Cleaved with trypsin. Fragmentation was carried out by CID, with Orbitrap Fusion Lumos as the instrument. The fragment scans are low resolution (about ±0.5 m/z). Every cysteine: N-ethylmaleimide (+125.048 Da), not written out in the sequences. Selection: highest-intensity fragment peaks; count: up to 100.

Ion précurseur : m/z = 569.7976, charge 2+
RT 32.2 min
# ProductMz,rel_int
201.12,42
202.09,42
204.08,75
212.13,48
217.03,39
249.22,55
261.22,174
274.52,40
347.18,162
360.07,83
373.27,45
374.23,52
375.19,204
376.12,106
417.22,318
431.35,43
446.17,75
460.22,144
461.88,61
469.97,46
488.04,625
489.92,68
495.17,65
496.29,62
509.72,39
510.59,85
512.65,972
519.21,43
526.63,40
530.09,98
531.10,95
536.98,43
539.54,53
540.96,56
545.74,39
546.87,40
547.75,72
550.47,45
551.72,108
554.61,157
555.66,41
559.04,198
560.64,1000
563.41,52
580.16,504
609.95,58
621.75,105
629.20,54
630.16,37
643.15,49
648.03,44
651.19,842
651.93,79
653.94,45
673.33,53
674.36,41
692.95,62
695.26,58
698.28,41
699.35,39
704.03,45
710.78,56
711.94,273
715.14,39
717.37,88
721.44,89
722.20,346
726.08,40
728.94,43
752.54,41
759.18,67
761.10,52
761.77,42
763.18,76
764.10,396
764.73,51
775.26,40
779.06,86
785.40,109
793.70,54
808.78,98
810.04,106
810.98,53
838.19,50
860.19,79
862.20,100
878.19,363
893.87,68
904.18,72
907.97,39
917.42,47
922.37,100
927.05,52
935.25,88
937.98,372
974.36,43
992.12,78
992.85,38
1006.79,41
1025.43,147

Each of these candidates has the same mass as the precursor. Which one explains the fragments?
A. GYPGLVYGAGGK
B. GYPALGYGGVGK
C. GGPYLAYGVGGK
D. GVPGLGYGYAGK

The answer is GGPYLAYGVGGK, option C.

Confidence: 99%
Marked peaks:
* 204.08 = y2
* 261.22 = y3
* 360.07 = y4
* 417.22 = y5
* 580.16 = y6
* 651.19 = y7
* 764.10 = y8
* 512.65 = y10++
* 375.19 = b4
* 488.04 = b5
* 559.04 = b6
* 722.20 = b7
* 779.06 = b8
* 878.19 = b9
* 935.25 = b10
* 974.36 = b11-H2O
* 347.18 = a4
* 460.22 = a5
* 560.64 = precursor-H2O++